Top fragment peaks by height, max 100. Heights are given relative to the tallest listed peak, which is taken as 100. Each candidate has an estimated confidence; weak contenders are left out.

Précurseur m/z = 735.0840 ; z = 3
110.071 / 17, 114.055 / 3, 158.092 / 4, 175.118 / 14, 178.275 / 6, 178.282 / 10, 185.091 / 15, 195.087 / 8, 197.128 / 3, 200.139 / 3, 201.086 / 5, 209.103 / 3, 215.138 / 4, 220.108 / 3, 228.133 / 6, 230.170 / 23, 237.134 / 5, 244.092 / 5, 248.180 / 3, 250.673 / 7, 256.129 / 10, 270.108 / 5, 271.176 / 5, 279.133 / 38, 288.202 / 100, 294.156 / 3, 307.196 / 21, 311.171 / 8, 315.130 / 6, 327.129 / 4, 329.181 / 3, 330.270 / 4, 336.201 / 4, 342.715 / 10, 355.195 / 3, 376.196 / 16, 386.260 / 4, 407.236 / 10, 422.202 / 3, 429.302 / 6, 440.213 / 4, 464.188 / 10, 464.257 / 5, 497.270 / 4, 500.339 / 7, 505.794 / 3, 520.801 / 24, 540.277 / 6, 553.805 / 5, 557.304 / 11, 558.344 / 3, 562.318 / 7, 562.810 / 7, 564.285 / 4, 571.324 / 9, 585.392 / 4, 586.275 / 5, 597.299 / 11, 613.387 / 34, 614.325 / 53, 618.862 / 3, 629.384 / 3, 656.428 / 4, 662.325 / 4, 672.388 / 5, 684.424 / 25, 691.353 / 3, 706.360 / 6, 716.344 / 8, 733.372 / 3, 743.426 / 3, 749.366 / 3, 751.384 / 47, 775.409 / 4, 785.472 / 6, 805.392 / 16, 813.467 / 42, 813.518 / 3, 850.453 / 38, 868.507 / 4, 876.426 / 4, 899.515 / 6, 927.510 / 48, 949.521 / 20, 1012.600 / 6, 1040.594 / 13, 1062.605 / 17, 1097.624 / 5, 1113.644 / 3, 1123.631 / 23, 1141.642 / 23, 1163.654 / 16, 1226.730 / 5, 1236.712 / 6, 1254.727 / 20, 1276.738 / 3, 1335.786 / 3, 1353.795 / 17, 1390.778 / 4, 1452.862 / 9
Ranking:
* [+42.0106]-AAAK[+229.1629]AENLTLVVHGPGDLR [99%]
Mods: acetylation on the N-terminus and a TMT 6/10/11-plex tag on K4
Matched intensity: 83%
Bonds covered: 16 of 18
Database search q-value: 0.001
Residues whose order the peaks leave open: P15-D17
Fragment annotation: 288.202 y2; 614.325 y6; 927.510 b7; 751.384 y7; 813.467 b6; 850.453 y8; 613.387 b4; 684.424 b5; 520.801 b8²⁺; 1141.642 b9; 1123.631 b9-H2O; 230.170 cleaved tag; 307.196 b4²⁺; 1254.727 b10; 949.521 y9; 1062.605 y10; 110.071 imm. H; 1353.795 b11; 1163.654 y11; 376.196 y7²⁺; 185.091 b2; 175.118 y1; 1040.594 b8; 597.299 y6-NH3; 557.304 y5; 407.236 b6²⁺; 342.715 b5²⁺; 256.129 b3; 1452.862 b12; 571.324 b9²⁺; 195.087 internal-HG; 311.171 internal-NLT-H2O; 562.318 b9-H2O²⁺; 562.810 b9-NH3²⁺; 500.339 internal-AAK[+229.1629]; 785.472 a6; 899.515 a7; 228.133 a3; 540.277 y5-NH3; 1236.712 b10-H2O; 429.302 internal-AK[+229.1629]; 315.130 internal-AEN; 1012.600 a8; 201.086 internal-AE; 271.176 y2-NH3; 464.257 b7²⁺; 237.134 internal-VH; 244.092 internal-EN; 1226.730 a10; 270.108 internal-PGD; 672.388 internal-K[+229.1629]AEN; 656.428 a5; 158.092 y1-NH3; 1390.778 y13; 585.392 a4; 327.129 internal-GPGD; 215.138 internal-LT; 336.201 internal-VVH; 618.862 b10-H2O²⁺; 294.156 internal-VHG; 558.344 internal-K[+229.1629]AE; 1276.738 y12; 197.128 internal-LT-H2O; 733.372 y7-H2O; 1335.786 b11-H2O; 1113.644 a9; 114.055 b1; 329.181 internal-NLT; 629.384 internal-AK[+229.1629]AE

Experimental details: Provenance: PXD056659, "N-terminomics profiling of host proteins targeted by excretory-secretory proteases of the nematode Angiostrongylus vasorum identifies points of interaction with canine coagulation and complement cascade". Species in the dataset: Canis lupus familiaris and Angiostrongylus vasorum. Recorded for this sample: material: serum; health: healthy; tmt channels: Angiostrongylus vasorum ESP-treated and PBS control, 5 dogs each; extract: post-polymer N-terminal peptides (TAILS). Enzyme: trypsin. The mass spectrometer used was Orbitrap Fusion Lumos, with HCD as the fragmentation method.